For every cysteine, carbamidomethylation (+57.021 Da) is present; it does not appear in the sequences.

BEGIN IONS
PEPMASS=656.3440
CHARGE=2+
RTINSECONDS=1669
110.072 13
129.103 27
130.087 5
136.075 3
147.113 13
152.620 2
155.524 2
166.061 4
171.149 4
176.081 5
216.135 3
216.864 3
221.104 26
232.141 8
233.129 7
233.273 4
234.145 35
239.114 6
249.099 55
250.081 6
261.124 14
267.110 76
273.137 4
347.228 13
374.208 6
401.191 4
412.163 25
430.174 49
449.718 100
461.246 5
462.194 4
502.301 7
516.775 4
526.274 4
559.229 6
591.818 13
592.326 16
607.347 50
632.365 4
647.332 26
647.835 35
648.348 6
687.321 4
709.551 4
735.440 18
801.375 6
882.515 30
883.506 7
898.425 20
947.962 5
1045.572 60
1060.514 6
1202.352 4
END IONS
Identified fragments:
b2	267.110
y8	1045.572
b2-H2O	249.099
y5	607.347
b3	430.174
y2	234.145
parent-NH3^2+	647.835
y7	882.515
y1-H2O	129.103
parent-H2O^2+	647.332
b3-H2O	412.163
y6	735.440
PY internal	261.124
y9^2+	591.818
y3	347.228
imm. H	110.072
y1	147.113
PY-CO internal	233.129
KPYI internal	502.301
a2	239.114
PYI internal	374.208
b4-H2O	559.229
b8-H2O	1060.514
y1-NH3	130.087
b5-H2O	687.321
y2-H2O	216.135
imm. Y	136.075
Candidates:
1) EHYFKPYISK [high]
Mods: none
Molecular formula: C64H90N14O16
Calculated mass: 1310.6659 Da
Precursor mass error: +5.7 ppm
Share of listed intensity explained: 70%
From protein: Retinoblastoma-like protein 1 (RBL1, P28749)
Residues: 268-277
Protein's organism: Homo sapiens
Neutral mass: 1310.673 Da
Order taken from the database: P6-Y7

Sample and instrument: The sample is from Homo sapiens. Enzymatic digestion was performed using trypsin. These are HCD spectra.